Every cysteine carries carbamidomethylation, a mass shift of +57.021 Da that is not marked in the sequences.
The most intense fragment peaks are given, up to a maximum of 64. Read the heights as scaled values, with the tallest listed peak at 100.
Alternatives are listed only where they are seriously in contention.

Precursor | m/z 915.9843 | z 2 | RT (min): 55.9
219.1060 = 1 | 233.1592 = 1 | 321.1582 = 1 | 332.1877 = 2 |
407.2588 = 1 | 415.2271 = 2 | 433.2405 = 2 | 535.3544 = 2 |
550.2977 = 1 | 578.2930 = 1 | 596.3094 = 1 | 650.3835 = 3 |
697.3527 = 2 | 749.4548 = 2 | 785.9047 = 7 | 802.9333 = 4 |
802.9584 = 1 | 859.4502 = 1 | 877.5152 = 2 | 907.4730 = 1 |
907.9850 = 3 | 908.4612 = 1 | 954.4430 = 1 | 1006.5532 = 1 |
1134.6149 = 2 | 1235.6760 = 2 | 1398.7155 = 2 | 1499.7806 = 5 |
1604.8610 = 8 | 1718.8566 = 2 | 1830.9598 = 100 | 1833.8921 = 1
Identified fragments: 407.2588 = y3, 535.3544 = y4, 650.3835 = y5, 749.4548 = y6, 877.5152 = y7, 1006.5532 = y8, 1134.6149 = y9, 1235.6760 = y10, 1398.7155 = y11, 1499.7806 = y12, 785.9047 = y13 2+, 859.4502 = y14 2+, 433.2405 = b4, 596.3094 = b5, 697.3527 = b6, 954.4430 = b8, 415.2271 = b4-H2O, 578.2930 = b5-H2O, 907.4730 = precursor-NH3 2+, 1830.9598 = precursor
Shortlist: {"IFATYTQEQVDKIFK": 0.50, "LFATYTQEQVDKIFK": 0.50}
I/L variants: identical fragment masses.

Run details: Protein cleavage by trypsin.